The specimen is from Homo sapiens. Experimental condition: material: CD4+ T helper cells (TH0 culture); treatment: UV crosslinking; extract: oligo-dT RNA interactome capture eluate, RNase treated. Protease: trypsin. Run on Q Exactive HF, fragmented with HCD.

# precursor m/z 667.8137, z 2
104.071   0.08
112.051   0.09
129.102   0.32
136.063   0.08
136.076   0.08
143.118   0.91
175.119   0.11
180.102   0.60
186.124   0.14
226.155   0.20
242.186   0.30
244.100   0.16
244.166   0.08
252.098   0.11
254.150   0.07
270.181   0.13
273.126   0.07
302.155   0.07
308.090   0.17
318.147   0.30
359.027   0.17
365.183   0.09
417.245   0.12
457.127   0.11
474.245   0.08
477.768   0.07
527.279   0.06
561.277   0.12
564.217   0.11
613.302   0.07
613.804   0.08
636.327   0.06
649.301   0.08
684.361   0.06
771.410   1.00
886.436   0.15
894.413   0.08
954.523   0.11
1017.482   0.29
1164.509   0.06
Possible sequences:
  [Carbamidomethyl]-LM[Oxidation]MDPLSGQNR, fairly confident
Calculated mass: 1333.6119 Da; Precursor mass error: +0.7 ppm; Bond coverage: 7 of 10; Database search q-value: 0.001; Species: Homo sapiens; Precursor neutral mass: 1333.613 Da; Stretches of unproven order: P5-L6, G8-N10
Peak assignments: 175.119 y1 +R | 474.245 y4 +GQN | 561.277 y5 +S | 771.410 y7 +PL | 886.436 y8 +D | 1017.482 y9 +M | 1164.509 y10 +M[Oxidation] | 318.147 b2 +[Carbamidomethyl]-LM[Oxidation] | 564.217 b4 +MD | 254.150 b2-CH4SO | 143.118 a1